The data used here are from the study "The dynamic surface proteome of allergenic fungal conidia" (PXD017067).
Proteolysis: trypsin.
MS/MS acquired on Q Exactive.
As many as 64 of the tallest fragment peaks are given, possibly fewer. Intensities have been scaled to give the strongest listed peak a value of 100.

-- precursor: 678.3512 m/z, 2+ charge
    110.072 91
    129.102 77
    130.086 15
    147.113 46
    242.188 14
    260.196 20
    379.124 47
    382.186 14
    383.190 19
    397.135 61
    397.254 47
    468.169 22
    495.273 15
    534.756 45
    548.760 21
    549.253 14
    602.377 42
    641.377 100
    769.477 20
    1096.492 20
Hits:
* [Gln->pyro-Glu]-QDTSATKPFHLK: good
Calculated monoisotopic mass: 1354.6881 Da
Precursor mass error: -0.2 ppm
Intensity explained: 78%
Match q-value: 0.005
Source protein: DUF7907 domain-containing protein (AFUA_4G03830, Q4W9T1)
Location: 25-36
Neutral mass: 1354.688 Da
Residues the ladder does not order: Q1-T6, P8-F9
Assigned peaks: immonium H at 110.072; y1-H2O at 129.102; y1-NH3 at 130.086; y1 at 147.113; y2-H2O at 242.188; y2 at 260.196; int(PFH) at 382.186; b4-H2O at 397.135; y3 at 397.254; b5-H2O at 468.169; int(PFHL) at 495.273; b10²⁺ at 548.760; y5 at 641.377; y6 at 769.477; b10 at 1096.492